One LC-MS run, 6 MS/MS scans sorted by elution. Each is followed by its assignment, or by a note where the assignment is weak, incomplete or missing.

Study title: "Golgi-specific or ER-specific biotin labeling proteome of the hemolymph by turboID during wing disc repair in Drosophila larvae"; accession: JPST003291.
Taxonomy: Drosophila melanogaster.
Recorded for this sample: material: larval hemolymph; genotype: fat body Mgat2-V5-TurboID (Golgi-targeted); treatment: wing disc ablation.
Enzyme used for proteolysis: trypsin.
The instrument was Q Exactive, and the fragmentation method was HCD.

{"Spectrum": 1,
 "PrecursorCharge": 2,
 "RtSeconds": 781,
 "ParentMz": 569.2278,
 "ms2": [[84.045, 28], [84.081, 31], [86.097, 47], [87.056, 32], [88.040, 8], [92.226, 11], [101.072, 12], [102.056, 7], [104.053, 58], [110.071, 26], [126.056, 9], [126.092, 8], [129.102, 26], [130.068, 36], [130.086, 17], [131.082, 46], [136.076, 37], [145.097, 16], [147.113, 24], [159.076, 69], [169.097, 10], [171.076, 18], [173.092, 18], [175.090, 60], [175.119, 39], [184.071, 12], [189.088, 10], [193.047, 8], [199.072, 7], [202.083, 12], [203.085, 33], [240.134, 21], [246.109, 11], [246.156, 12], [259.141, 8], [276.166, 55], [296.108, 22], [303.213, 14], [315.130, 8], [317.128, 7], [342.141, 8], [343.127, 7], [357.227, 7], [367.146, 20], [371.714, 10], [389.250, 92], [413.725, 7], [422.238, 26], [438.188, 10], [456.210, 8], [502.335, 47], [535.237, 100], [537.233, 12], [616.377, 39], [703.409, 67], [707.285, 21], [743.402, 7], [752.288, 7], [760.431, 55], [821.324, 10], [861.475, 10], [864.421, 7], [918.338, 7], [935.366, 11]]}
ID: MANNGDPAAC[+45.9877]K [high, 90%]
Organism: Drosophila melanogaster
Measured neutral mass: 1136.441 Da
Fragment matches: 535.237 = y5 | 175.090 = a2 | 104.053 = imm(M) | 203.085 = b2 | 87.056 = imm(N) | 84.081 = imm(K-NH3) | 129.102 = y1-H2O | 147.113 = y1 | 296.108 = y2 | 240.134 = PAA internal | 707.285 = y7 | 367.146 = y3 | 130.086 = y1-NH3 | 935.366 = y9 | 821.324 = y8 | 438.188 = y4 | 88.040 = imm(D) | 918.338 = y9-NH3 | 317.128 = b3

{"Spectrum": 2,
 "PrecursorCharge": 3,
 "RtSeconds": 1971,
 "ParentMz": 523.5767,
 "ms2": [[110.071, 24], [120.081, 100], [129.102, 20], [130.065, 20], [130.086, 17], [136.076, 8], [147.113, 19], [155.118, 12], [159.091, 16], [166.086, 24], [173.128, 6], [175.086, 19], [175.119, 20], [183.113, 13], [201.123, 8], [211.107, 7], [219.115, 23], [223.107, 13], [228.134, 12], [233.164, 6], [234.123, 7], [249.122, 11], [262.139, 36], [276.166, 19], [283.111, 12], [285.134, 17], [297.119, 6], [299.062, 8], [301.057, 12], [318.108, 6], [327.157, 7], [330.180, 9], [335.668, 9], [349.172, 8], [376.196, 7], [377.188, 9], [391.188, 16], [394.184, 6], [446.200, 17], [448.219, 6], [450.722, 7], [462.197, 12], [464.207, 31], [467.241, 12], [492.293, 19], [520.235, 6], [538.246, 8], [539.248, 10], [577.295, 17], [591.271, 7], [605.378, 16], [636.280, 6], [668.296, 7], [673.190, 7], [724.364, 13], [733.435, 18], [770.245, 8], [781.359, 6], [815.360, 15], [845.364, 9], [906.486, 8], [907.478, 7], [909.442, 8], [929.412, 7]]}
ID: M[Oxidation]VFHEGQFLW[Oxidation]DK [moderate, 75%] / another sequence or form [very low, 25%]
Measured neutral mass: 1567.708 Da
Fragment matches: 120.081 = imm(F) | 262.139 = y2 | 464.207 = y3 | 110.071 = imm(H) | 219.115 = a2 | 129.102 = y1-H2O | 147.113 = y1 | 446.200 = y3-H2O | 577.295 = y4 | 130.086 = y1-NH3 | 159.091 = imm(W) | 724.364 = y5 | 183.113 = b2-CH4SO | 467.241 = b4-CH4SO | 462.197 = EGQF internal | 330.180 = b3-CH4SO | 845.364 = b7 | 909.442 = y7 | 394.184 = b3 | 781.359 = b7-CH4SO

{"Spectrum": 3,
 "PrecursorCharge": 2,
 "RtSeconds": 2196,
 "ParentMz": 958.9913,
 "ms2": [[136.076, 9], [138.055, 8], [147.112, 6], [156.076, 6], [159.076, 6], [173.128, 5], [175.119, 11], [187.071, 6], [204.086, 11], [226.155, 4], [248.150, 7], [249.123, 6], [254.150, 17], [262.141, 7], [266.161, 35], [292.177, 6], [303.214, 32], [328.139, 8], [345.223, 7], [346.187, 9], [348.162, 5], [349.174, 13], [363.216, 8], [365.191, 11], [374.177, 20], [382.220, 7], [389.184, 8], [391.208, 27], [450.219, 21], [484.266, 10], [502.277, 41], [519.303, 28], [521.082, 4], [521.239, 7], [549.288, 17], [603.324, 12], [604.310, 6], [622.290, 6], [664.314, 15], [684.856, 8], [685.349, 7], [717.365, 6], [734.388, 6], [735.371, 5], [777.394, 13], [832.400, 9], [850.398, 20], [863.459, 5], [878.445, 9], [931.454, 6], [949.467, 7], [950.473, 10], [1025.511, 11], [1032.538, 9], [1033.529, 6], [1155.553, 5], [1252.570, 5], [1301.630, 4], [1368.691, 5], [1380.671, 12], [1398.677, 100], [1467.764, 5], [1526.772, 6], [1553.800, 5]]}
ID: [Delta:H(2)C(2)]-LNHKPFEFTLDVTSDK [high, 85%] / another sequence or form [very low, 15%]
Modifications: an acetaldehyde adduct on the N-terminus
Explained intensity: 62%
Bonds covered: 13 of 15
Organism: Drosophila melanogaster
Measured neutral mass: 1915.968 Da
Order not fixed by the main ion series: L1-N2, F6-E7
Fragment matches: 1398.677 = y12 | 502.277 = b4-NH3 | 266.161 = HK internal | 519.303 = b4 | 391.208 = b3 | 450.219 = y4 | 374.177 = b3-NH3 | 254.150 = b2 | 549.288 = y5 | 664.314 = y6 | 349.174 = y3 | 777.394 = y7 | 1380.671 = y12-H2O | 1025.511 = y9 | 950.473 = precursor-NH3^2+ | 878.445 = y8 | 684.856 = b11^2+ | 363.216 = a3 | 262.141 = y2 | 521.239 = PFEF internal | 249.123 = FT internal | 1526.772 = y13 | 147.112 = y1 | 622.290 = PFEFT internal | 734.388 = b12^2+ | 1467.764 = b12 | 1368.691 = b11 | 735.371 = PFEFTL internal | 1301.630 = y11 | 226.155 = a2

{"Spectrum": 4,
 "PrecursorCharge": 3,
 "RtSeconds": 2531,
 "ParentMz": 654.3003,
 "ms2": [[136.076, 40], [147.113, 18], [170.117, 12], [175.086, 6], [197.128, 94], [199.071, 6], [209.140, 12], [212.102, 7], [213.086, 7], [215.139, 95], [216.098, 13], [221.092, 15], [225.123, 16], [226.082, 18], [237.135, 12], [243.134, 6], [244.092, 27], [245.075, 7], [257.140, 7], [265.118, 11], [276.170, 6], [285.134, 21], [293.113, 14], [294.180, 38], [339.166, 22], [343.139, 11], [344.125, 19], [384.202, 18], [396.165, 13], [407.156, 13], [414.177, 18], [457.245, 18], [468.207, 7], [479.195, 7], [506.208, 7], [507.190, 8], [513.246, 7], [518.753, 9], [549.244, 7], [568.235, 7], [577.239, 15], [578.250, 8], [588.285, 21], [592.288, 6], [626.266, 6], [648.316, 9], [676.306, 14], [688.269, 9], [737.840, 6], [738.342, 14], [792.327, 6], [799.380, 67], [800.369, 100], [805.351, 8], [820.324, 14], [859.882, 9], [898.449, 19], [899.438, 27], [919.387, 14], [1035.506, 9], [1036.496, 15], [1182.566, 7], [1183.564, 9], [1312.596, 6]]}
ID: EINEYEFHVPN[Deamidated]MYFK [high, 95%]
Modifications: deamidation on N11
Formula: C92H125N19O27S
Explained intensity: 73%
Bonds covered: 11 of 14
Organism: Drosophila melanogaster
Measured neutral mass: 1959.879 Da
Order not fixed by the main ion series: E1-I2, N3-E4, P10-N11
Fragment matches: 800.369 = y6 | 215.139 = a2 | 197.128 = VP internal | 136.076 = imm(Y) | 294.180 = y2 | 899.438 = y7 | 244.092 = NE internal | 339.166 = b3-H2O | 588.285 = y4 | 285.134 = FH internal | 457.245 = y3 | 147.113 = y1 | 384.202 = FHV internal | 226.082 = NE-H2O internal | 414.177 = EFH internal | 225.123 = b2-H2O | 1036.496 = y8 | 577.239 = YEFH internal | 738.342 = y11^2+ | 293.113 = EY internal | 407.156 = NEY internal | 396.165 = EFH-H2O internal | 216.098 = NE-CO internal | 237.135 = HV internal | 209.140 = HV-CO internal | 265.118 = EY-CO internal | 518.753 = y8^2+ | 859.882 = y13^2+ | 1183.564 = y9 | 507.190 = PN[Deamidated]MY internal | 213.086 = PN[Deamidated] internal | 513.246 = EFHV internal | 468.207 = b4-H2O | 257.140 = FH-CO internal | 592.288 = y9^2+ | 243.134 = b2 | 276.170 = y2-H2O | 1312.596 = y10

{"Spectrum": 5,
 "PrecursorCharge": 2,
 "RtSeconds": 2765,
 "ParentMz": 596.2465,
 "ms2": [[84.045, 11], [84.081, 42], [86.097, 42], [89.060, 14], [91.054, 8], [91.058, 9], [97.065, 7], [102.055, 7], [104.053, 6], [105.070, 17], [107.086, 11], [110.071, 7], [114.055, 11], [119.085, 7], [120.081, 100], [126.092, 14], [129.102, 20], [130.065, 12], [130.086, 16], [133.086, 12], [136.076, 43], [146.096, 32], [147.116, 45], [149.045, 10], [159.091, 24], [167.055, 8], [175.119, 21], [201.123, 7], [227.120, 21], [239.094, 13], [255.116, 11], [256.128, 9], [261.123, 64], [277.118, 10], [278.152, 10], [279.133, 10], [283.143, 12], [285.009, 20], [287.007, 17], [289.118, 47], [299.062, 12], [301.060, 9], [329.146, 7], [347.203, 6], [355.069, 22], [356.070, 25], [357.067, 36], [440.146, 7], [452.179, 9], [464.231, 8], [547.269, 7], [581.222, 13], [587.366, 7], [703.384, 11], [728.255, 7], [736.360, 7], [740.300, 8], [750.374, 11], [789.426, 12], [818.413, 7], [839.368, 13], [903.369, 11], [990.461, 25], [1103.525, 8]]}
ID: [Delta:H(2)C(2)]-FDYEM[Oxidation]WMK [moderate, 75%] / another sequence or form [very low, 25%]
Measured neutral mass: 1190.478 Da
Fragment matches: 120.081 = imm(F) | 261.123 = a2 | 289.118 = b2 | 136.076 = imm(Y) | 84.081 = imm(K-NH3) | 146.096 = a1 | 159.091 = imm(W) | 129.102 = y1-H2O | 130.086 = y1-NH3 | 581.222 = b4 | 839.368 = y6-CH4SO | 903.369 = y6 | 84.045 = imm(E-H2O) | 278.152 = y2 | 452.179 = b3 | 740.300 = y5 | 464.231 = y3 | 440.146 = YEM[Oxidation] internal | 547.269 = y4-CH4SO | 728.255 = b5 | 102.055 = imm(E) | 104.053 = imm(M)

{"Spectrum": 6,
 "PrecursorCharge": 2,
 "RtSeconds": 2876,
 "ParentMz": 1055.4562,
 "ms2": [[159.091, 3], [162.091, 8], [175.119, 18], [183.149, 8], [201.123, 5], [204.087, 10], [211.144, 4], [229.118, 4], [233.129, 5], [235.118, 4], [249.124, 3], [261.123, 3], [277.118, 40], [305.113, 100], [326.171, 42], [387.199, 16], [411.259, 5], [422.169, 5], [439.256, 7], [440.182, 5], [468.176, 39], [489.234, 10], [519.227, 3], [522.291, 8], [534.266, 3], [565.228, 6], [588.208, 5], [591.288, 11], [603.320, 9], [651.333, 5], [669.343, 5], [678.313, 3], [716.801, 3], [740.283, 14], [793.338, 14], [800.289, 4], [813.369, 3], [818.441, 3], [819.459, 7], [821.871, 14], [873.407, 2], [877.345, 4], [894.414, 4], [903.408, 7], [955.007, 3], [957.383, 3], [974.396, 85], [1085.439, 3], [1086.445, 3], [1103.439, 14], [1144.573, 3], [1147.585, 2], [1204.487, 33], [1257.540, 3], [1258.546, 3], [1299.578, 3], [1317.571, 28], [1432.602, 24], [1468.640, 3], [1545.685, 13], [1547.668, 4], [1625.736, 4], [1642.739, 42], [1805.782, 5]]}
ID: [+26.0157]-YDYPLDLTEPHC[+45.9877]GFPDR [low, 40%] / another sequence or form [low, 60%]
Measured neutral mass: 2108.898 Da
Fragment matches: 305.113 = b2 | 974.396 = y8 | 1642.739 = y14 | 326.171 = PLD internal | 277.118 = a2 | 468.176 = b3 | 1204.487 = y10 | 1317.571 = y11 | 1432.602 = y12 | 175.119 = y1 | 387.199 = y3 | 1103.439 = y9 | 793.338 = b6 | 821.871 = y14^2+ | 740.283 = y6 | 1545.685 = y13 | 591.288 = y5 | 489.234 = DYPL internal | 183.149 = PL-CO internal | 162.091 = a1 | 439.256 = PLDL internal | 903.408 = y15^2+ | 565.228 = b4 | 201.123 = LD-CO internal | 1805.782 = y15 | 440.182 = a3 | 669.343 = PLDLTE internal | 233.129 = YP-CO internal | 588.208 = PHC[+45.9877]GF internal | 211.144 = PL internal | 229.118 = LD internal | 877.345 = y7 | 235.118 = PH internal | 261.123 = YP internal | 678.313 = b5 | 534.266 = y4 | 716.801 = y12^2+